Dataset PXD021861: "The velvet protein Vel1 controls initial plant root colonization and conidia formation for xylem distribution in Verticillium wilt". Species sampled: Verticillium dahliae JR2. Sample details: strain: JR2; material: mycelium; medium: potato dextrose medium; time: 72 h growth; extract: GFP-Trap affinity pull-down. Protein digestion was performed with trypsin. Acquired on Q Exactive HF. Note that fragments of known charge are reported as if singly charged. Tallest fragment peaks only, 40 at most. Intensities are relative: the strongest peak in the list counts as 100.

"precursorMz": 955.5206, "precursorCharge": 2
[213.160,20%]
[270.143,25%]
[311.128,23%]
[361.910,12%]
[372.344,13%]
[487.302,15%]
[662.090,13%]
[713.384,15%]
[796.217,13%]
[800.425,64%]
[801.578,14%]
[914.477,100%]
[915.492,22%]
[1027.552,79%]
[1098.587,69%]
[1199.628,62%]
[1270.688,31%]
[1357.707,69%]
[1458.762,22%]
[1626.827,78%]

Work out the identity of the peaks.
b2 213.160 | internal PAT 270.143 | y4 487.302 | y7 800.425 | y8 914.477 | y9 1027.552 | y10 1098.587 | y11 1199.628 | y12 1270.688 | y13 1357.707 | y14 1458.762 | y16 1626.827

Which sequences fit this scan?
{"IVAPATSATAINPSELQAR": "firm, 99%"}

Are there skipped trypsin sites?
No.

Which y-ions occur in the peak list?
y4, y7, y8, y9, y10, y11, y12, y13, y14 and y16.

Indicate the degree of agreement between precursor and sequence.
That is an error of -0.1 ppm, since the calculated m/z is 955.5207.

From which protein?
Ribosome-associated complex subunit SSZ1 (VDGE_00314, A0A444RX74), residues 373 to 391; it is shared, with other genes numbering 1.